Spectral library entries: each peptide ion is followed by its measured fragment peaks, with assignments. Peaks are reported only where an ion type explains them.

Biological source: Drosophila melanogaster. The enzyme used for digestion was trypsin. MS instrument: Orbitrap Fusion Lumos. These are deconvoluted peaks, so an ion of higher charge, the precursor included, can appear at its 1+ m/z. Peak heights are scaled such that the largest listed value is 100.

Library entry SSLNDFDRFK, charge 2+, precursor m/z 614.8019
129.10 9 y1-H2O+
147.08 14 a2+
175.07 18 b2+
228.13 21 int(LN)
270.15 28 b3-H2O+
450.28 19 y3+
471.23 23 y7++
527.77 36 y8++
712.38 27 y5+
827.40 52 y6+
924.43 22 y7-NH3+
941.45 100 y7+
1054.54 19 y8+
Estimated confidence: very high, 99%